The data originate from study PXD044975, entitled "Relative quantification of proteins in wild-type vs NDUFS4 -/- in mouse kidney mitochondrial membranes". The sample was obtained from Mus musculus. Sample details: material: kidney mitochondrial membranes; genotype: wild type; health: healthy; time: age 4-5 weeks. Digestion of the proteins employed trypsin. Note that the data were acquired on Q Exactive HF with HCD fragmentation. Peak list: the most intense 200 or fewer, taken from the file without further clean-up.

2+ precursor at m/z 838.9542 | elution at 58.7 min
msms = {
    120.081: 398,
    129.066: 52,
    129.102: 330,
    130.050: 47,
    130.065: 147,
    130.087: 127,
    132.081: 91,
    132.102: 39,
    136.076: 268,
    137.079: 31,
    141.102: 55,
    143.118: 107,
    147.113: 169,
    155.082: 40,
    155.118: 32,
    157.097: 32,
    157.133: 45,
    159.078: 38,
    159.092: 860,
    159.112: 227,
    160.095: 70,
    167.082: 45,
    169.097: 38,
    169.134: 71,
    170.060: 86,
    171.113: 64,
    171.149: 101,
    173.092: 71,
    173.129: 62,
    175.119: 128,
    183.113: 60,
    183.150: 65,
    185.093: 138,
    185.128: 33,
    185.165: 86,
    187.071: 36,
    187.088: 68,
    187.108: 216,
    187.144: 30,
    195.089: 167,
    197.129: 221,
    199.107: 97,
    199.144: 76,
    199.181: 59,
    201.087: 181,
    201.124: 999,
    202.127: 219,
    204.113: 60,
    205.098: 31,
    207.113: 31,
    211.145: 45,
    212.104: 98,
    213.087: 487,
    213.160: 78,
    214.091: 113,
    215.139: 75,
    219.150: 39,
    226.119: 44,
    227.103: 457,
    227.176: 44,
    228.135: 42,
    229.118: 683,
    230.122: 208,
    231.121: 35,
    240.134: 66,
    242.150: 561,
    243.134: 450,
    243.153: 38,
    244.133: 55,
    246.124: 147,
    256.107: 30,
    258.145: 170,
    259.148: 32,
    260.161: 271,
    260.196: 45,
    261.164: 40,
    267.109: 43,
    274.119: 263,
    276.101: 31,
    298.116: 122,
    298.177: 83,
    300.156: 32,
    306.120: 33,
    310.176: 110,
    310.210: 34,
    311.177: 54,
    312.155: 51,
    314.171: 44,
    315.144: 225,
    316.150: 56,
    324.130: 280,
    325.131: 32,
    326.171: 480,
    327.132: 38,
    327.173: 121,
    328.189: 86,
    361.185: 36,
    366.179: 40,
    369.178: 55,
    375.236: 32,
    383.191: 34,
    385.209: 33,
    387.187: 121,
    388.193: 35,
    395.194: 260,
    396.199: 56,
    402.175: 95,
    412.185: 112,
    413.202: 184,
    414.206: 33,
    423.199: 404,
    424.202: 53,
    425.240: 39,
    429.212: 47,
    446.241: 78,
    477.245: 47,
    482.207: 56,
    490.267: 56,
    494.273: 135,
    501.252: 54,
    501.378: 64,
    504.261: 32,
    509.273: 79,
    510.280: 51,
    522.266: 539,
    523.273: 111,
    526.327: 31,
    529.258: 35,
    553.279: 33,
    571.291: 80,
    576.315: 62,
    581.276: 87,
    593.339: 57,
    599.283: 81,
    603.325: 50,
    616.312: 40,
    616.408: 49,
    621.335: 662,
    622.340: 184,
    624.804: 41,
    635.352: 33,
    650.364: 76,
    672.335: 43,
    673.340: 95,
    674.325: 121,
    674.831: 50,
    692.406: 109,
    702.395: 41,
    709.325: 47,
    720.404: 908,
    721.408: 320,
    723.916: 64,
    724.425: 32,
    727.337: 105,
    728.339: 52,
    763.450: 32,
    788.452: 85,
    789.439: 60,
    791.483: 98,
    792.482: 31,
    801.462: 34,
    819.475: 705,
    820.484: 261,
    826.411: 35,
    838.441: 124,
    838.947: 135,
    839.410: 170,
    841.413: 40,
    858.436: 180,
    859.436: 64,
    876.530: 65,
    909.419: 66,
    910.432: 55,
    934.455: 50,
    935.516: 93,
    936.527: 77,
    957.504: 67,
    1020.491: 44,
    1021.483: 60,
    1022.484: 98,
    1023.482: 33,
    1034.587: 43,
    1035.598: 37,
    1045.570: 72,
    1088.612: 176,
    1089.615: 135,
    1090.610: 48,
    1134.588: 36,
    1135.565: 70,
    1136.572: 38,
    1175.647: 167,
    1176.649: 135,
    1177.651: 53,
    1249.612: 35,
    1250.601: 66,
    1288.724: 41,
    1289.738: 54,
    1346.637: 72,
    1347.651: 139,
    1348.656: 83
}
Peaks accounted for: y1 +L = 132.102, y2 +Q = 260.161, y3 +W = 446.241, y7 = 858.436, y8 +V = 957.504, b2 +GH = 195.089, b3 +E = 324.130, b4 +V = 423.199, b5 +V = 522.266, b6 +V = 621.335, b7 +V = 720.404, b8 +V = 819.475, b10 +PE = 1045.570, y2-H2O = 242.150, y2-NH3 = 243.134, y3-NH3 = 429.212, y7-NH3 = 841.413, b3-H2O = 306.120, b5-H2O = 504.261, b6-H2O = 603.325, b7-H2O = 702.395, b8-H2O = 801.462, a5 = 494.273, a6 = 593.339, a7 = 692.406, a8 = 791.483, int. EVV-H2O = 310.176, int. EVS = 316.150, int. VPE = 326.171, int. EVV = 328.189, int. HEV = 366.179, int. SWQ = 402.175, int. PEVS = 413.202, int. VVPE = 425.240, int. PEVSW = 599.283, int. PEVSWQ = 727.337, immonium W = 159.092, immonium W M+1 = 160.095, y2-H2O M+1 = 243.153, y2 M+1 = 261.164, int. EVV-H2O M+1 = 311.177, b3 M+1 = 325.131, int. VPE M+1 = 327.173, int. PEVS M+1 = 414.206, b4 M+1 = 424.202, b5 M+1 = 523.273, b6 M+1 = 622.340, b7 M+1 = 721.408, int. PEVSWQ M+1 = 728.339, a8 M+1 = 792.482, b8 M+1 = 820.484, y7 M+1 = 859.436
Suggested sequence: GHEVVVVVPEVSWQL [99%]
Modifications: none
Bond coverage: 11 of 14
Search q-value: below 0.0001
Source protein: UDP-glucuronosyltransferase 1A7 (Ugt1a7, Q6ZQM8)
Position in protein: 52-66
Measured neutral mass: 1675.894 Da
Cleavage: one end was not made by the enzyme
Residues whose order the peaks leave open: G1-H2, P9-E10, V11-S12